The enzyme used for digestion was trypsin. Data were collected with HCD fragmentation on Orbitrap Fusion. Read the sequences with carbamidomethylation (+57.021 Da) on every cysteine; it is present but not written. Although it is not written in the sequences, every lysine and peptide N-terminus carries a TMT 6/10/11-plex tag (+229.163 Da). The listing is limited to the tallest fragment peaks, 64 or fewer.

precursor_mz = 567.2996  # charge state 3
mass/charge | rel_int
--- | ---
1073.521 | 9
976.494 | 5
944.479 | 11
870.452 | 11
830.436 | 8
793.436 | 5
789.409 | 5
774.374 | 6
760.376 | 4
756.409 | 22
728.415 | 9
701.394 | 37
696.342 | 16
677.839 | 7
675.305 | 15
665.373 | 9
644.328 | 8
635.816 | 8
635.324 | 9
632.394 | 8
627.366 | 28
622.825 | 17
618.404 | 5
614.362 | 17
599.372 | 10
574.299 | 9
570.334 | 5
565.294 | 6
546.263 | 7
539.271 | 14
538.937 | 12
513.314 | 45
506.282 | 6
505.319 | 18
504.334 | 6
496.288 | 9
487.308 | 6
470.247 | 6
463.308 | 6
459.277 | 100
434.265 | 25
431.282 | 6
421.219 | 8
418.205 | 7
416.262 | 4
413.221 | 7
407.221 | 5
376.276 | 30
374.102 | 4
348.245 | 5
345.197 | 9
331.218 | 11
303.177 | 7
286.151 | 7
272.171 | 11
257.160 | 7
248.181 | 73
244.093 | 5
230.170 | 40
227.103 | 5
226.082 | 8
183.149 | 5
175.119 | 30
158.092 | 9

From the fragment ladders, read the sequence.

Precursor neutral mass is 1698.877 Da (m/z 567.2996, charge state 3+).

y series, read from the C-terminus, beginning at water plus a proton (19.018):
y1 175.119: +156.101 = R
y2 303.177: +128.058 = Q
y3 416.262: +113.085 = L/I
y4 513.314: +97.052 = P
y5 614.362: +101.048 = T
y6 701.394: +87.032 = S
y7 830.436: +129.042 = E
y8 944.479: +114.043 = N
y9 1073.521: +129.042 = E
Remaining mass between the last y ion and MH+: 626.36 = residues not identified by this step

b-ion ladder, read starting at the N-terminus, from a single proton (1.007):
b1 331.218: +330.211 = T with the terminal +229.16
b2 459.277: +128.059 = Q
b4 627.366: +168.089 = a gap that may be A + P (this step gives no order)
b5 756.409: +129.043 = E
b6 870.452: +114.043 = N

These singly charged ions give only part of the sequence: TQ[168.089]ENESTPLQR. L = Leu or Ile.

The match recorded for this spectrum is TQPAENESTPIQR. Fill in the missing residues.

- PA: calculated 168.090, observed 168.089
Calculated mass 1698.874 Da; observed 1698.877 Da.

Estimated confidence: almost certain, 99%
Ion assignments: 459.28 = b2, 513.31 = y4, 230.17 = intact tag, 701.39 = y6, 175.12 = y1, 627.37 = b4, 756.41 = b5, 614.36 = y5, 331.22 = b1, 944.48 = y8, 870.45 = b6, 599.37 = a4, 1073.52 = y9, 728.42 = a5, 496.29 = y4-NH3, 158.09 = y1-NH3, 830.44 = y7, 226.08 = internal-EN-H2O, 303.18 = y2, 257.16 = y4^2, 286.15 = y2-NH3, 431.28 = a2, 244.09 = internal-EN, 416.26 = y3